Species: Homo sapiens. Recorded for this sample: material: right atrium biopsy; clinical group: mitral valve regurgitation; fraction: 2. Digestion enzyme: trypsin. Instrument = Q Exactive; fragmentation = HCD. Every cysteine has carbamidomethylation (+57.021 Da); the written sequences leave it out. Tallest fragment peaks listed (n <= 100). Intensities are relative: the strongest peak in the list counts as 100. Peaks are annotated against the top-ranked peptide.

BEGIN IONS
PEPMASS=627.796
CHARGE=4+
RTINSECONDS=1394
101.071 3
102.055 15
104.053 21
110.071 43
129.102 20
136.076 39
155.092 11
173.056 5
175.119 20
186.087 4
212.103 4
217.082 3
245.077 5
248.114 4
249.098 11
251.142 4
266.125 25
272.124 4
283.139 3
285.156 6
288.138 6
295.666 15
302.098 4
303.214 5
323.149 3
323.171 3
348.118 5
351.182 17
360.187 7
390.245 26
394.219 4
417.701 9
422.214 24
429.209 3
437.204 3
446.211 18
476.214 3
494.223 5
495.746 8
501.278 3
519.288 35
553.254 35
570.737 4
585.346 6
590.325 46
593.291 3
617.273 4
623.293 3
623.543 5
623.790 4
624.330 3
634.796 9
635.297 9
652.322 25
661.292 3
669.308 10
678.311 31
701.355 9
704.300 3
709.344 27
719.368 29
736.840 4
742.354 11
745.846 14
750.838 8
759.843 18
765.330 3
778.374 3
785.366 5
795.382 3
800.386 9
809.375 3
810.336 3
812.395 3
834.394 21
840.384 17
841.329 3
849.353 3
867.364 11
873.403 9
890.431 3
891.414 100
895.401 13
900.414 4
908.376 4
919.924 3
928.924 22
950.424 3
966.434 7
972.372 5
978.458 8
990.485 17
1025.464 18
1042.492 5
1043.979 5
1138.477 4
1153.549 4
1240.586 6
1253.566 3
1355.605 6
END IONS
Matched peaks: {"y1": 175.119, "y2": 303.214, "y3": 390.245, "y4": 519.288, "y5": 590.325, "y5^2": 295.666, "y6": 719.368, "y6^2": 360.187, "y7": 834.394, "y7^2": 417.701, "y8": 891.414, "y8^2": 446.211, "y9": 990.485, "y9^2": 495.746, "y11": 1240.586, "y13^2": 742.354, "y16^2": 900.414, "y17^2": 928.924, "y18^2": 978.458, "y19^2": 1043.979, "b2": 266.125, "b3": 323.149, "b4": 422.214, "b5": 553.254, "b6": 652.322, "b7": 709.344, "b8": 840.384, "b10": 1025.464, "b11": 1153.549, "b12^2": 634.796, "b13^2": 678.311, "b14^2": 759.843, "b15^2": 809.375, "b17^2": 895.401, "y4-18": 501.278, "y4-18^2": 251.142, "y6-18": 701.355, "y6-18^2": 351.182, "y8-18": 873.403, "y8-18^2": 437.204, "y17-18^2": 919.924, "b2-18": 248.114, "b2-17": 249.098, "b6-17": 635.297, "b13-18^2": 669.308, "b14-18^2": 750.838, "a4": 394.219, "a6": 624.330, "a8": 812.395, "prec-18^4": 623.293, "prec-17^4": 623.543, "int GD": 173.056, "int QG": 186.087, "int Q(+0.98)S": 217.082, "int DE": 245.077, "int VGD": 272.124, "int QGV": 285.156, "int GVM": 288.138, "int GDE": 302.098, "int GQKD": 429.209, "int KDSY": 494.223, "imm Q": 101.071, "imm E": 102.055, "imm M": 104.053, "imm H": 110.071, "imm Y": 136.076, "prec-17^4 M+1": 623.790}
Peptide matches:
- HQGVMVGMGQKDSYVGDEAQ(+0.98)SKR: 0.99
PTMs: deamidation on Q20 | Share of listed intensity explained: 84% | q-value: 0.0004